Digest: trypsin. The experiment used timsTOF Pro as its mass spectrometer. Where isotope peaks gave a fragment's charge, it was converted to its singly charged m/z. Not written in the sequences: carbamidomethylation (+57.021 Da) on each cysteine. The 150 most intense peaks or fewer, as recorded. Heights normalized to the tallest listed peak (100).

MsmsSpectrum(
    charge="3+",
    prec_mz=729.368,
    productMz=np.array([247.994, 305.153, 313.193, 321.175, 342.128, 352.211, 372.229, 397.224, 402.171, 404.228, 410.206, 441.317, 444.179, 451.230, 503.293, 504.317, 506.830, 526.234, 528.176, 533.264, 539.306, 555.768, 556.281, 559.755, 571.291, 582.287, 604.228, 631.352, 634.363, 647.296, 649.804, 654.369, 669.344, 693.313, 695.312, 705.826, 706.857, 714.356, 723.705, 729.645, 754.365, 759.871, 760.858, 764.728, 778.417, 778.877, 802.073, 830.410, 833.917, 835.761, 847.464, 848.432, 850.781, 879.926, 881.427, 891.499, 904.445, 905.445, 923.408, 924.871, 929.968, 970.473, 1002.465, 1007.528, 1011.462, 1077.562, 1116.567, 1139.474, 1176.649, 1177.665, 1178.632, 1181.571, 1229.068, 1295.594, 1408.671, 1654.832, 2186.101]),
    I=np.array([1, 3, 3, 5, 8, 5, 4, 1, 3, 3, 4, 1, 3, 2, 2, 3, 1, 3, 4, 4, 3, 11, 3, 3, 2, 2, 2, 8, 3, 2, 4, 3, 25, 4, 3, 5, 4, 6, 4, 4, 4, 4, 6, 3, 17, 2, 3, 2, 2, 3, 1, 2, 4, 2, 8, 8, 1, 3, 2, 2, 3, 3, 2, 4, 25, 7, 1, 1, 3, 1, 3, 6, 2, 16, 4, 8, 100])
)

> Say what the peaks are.
404.228 y3 | 503.293 y4 | 631.352 y5 | 778.417 y6 | 891.499 y7 | 1077.562 y9 | 1176.649 y10 | 1654.832 y14 | 669.344 b5 | 881.427 b7 | 1295.594 b11 | 1408.671 b12 | 402.171 b3-NH3 | 582.287 b10-NH3²⁺ | 723.705 prec-NH3³⁺ | 2186.101 prec | 342.128 int(PDE)

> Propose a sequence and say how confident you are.
FRDLHPDEVADLFQVTQR
Probability: 99%
Not ruled out: none

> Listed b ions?
b5, b7, b11 and b12.

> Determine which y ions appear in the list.
y3, y4, y5, y6, y7, y9, y10 and y14.